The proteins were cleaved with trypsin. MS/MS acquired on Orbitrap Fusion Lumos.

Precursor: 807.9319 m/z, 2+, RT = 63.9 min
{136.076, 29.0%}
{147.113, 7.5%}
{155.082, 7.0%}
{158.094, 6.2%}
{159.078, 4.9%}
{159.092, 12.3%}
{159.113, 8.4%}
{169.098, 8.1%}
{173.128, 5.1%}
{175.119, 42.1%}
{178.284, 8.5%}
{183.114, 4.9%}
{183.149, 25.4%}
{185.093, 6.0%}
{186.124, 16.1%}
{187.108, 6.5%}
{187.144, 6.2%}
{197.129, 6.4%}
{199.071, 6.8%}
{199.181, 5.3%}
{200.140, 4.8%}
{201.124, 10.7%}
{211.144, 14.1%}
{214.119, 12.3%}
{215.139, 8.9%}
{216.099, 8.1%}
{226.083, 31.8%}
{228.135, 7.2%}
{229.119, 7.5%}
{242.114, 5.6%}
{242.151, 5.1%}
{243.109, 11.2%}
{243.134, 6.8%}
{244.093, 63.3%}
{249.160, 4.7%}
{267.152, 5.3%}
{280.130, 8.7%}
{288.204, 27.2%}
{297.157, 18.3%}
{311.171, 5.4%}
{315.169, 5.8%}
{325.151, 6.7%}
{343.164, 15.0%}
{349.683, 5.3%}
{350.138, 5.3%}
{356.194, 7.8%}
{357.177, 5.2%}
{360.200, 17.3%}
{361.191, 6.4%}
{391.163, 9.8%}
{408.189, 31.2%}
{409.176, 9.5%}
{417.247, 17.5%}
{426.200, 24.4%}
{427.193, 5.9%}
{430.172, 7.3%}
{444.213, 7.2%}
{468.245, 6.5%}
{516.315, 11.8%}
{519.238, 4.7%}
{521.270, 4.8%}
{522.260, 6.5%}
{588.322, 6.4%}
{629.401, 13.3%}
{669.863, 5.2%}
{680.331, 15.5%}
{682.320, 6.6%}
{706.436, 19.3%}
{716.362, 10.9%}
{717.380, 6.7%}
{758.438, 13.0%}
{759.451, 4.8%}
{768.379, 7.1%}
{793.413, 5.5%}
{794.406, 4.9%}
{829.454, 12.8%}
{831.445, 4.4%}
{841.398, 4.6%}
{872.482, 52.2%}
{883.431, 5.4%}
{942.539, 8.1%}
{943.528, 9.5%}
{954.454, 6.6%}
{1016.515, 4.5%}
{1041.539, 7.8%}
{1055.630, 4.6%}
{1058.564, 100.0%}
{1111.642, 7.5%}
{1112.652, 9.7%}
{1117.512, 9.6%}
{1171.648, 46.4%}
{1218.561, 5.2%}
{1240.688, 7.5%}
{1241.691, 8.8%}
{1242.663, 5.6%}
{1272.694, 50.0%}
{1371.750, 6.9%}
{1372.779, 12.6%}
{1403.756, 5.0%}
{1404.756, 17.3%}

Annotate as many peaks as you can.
{"175.119": "y1", "288.204": "y2", "417.247": "y3", "516.315": "y4", "629.401": "y5", "758.438": "y6", "872.482": "y7", "1058.564": "y8", "1171.648": "y9", "1272.694": "y10", "1371.750": "y11", "244.093": "b2", "343.164": "b3", "444.213": "b4", "158.094": "y1-NH3", "1041.539": "y8-NH3", "521.270": "y8-NH3 2+", "226.083": "b2-H2O", "325.151": "b3-H2O", "426.200": "b4-H2O", "216.099": "a2", "315.169": "a3", "173.128": "int(VT-CO)", "183.114": "int(VT-H2O)", "186.124": "int(NV-CO)", "187.144": "int(TL-CO)", "197.129": "int(TL-H2O)", "201.124": "int(VT)", "214.119": "int(NV)", "215.139": "int(TL)", "229.119": "int(VE)", "243.134": "int(EL)", "357.177": "int(NEL)", "430.172": "int(WNE)", "159.092": "W immonium"}

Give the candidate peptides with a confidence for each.
1) ENVTLWNELVELR, probability 99%

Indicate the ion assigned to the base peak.
m/z 1058.564: y8, the last 8 residues (WNELVELR), charge 1+.

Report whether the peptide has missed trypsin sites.
No, none.

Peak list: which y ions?
y1, y2, y3, y4, y5, y6, y7, y8, y9, y10 and y11.